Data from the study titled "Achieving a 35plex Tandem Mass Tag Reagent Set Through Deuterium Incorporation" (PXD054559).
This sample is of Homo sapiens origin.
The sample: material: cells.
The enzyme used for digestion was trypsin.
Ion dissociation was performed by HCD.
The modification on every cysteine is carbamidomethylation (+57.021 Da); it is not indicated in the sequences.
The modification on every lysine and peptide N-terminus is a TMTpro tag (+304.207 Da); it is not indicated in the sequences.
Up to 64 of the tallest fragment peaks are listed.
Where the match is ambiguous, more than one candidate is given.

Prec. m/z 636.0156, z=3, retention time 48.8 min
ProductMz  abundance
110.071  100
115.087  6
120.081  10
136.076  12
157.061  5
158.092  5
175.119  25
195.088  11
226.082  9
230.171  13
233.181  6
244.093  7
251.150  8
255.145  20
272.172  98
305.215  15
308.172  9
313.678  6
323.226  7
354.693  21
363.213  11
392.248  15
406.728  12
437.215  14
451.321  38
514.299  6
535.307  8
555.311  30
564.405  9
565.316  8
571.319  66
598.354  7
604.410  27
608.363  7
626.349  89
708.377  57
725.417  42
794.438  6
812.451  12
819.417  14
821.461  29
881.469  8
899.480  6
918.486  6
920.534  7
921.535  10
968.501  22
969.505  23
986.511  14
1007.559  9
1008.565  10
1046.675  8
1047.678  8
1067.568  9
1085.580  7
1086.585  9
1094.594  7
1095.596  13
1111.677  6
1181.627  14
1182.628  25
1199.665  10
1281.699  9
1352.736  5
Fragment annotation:
m/z 110.071: imm. H
m/z 136.076: imm. Y
m/z 158.092: y1-NH3
m/z 175.119: y1
m/z 195.088: int. HG
m/z 251.150: int. LH
m/z 255.145: y2-NH3
m/z 272.172: y2
m/z 305.215: whole tag
m/z 308.172: int. LHG
m/z 354.693: y6 2+
m/z 392.248: b1
m/z 437.215: int. HGIE
m/z 514.299: y4
m/z 555.311: b2
m/z 571.319: y5
m/z 598.354: a3
m/z 626.349: b3
m/z 708.377: y6
m/z 725.417: b4
m/z 794.438: b5-H2O
m/z 812.451: b5
m/z 821.461: y7
m/z 881.469: b6-H2O
m/z 899.480: b6
m/z 920.534: y8
m/z 968.501: b7-H2O
m/z 969.505: b7-H2O 13C
m/z 986.511: b7
m/z 1007.559: y9
m/z 1008.565: y9 13C
m/z 1067.568: b8-H2O
m/z 1085.580: b8
m/z 1086.585: b8 13C
m/z 1094.594: y10
m/z 1181.627: y11
Sequences that fit:
  SYAVSSSVLHGIEPR (99%)
PTMs: only the fixed ones
Formula: C78[13C]7H137N21[15N]2O26
Matched intensity: 73%
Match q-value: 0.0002
From protein: Serine/threonine-protein phosphatase 6 regulatory subunit 2 (PPP6R2, O75170)
Protein's organism: Homo sapiens
Measured neutral mass: 1905.025 Da
Stretches of unproven order: I12-E13